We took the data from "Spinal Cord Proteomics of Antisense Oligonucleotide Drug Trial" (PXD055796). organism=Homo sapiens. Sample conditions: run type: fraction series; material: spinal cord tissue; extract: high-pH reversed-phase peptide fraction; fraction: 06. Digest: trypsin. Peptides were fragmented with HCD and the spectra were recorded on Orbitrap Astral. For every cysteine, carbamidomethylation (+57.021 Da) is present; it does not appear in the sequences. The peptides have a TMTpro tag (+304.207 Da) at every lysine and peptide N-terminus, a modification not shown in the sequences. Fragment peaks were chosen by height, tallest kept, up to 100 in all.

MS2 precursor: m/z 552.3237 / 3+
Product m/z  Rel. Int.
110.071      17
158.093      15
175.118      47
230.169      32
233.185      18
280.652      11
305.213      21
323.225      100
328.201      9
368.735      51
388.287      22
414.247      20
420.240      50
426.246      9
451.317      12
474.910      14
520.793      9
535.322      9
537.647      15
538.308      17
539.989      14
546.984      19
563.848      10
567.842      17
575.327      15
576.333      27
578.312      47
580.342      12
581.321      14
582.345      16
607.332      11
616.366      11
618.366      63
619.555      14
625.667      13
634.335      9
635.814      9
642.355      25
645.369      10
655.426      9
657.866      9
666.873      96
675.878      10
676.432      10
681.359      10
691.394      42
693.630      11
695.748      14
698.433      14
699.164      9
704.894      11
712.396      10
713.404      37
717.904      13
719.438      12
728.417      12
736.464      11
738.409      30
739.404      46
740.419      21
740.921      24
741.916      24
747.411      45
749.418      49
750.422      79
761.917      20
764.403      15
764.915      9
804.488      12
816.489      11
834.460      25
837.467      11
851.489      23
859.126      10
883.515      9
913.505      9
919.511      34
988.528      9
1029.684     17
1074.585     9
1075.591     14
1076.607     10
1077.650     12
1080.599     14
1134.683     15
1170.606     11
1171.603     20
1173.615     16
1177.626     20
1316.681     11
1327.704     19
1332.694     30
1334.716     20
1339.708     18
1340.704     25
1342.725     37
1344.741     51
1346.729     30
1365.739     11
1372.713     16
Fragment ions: 175.118 y1 +R, 736.464 y3 +KE, 368.735 y3++, 851.489 y4 +D, 426.246 y4++, 618.366 y8++, 420.240 b1 +D, 691.394 b4 +SLA, 804.488 b5 +L, 919.511 b6 +D, 740.921 b8++ +KE, 158.093 y1-NH3, 719.438 y3-NH3, 834.460 y4-NH3, 305.213 intact tag
Call: DSLALDKER
Confidence: 80%
Other candidates: DSALLDKER, probability 10%